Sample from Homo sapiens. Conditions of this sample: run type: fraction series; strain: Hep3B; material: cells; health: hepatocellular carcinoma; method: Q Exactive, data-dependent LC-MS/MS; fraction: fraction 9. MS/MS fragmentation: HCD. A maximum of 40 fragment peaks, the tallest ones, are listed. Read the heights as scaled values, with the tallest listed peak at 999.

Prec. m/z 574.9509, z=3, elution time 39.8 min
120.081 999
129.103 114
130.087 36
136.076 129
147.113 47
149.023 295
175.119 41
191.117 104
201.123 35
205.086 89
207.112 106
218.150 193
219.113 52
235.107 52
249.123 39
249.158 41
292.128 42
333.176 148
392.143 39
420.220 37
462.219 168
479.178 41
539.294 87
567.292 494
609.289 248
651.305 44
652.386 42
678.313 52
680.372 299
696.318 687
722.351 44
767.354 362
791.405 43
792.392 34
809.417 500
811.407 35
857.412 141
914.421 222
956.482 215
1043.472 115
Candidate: KGYAFIEFASFEDAK
Certainty: firm, 99%
Molecular formula: C82H115N17O24 | Share of listed intensity explained: 88% | Bonds covered: 11 of 14 | Neutral mass: 1721.831 Da | Residues the ladder does not order: K1-A4
Identified fragments:
Imm-F 120.081
y6 696.318
b7 809.417
b5 567.292
y7 767.354
b6 680.372
y5 609.289
y8 914.421
b8 956.482
y2 218.150
y4 462.219
y3 333.176
Imm-Y 136.076
y9 1043.472
y1-H2O 129.103
YA-CO internal 207.112
AF-CO internal 191.117
a5 539.294
y6-H2O 678.313
AF internal 219.113
YA internal 235.107
y1 147.113
b7-H2O 791.405
GYA internal 292.128
SFED internal 479.178
FED internal 392.143
b4 420.220
y1-NH3 130.087
y2-NH3 201.123
b7-NH3 792.392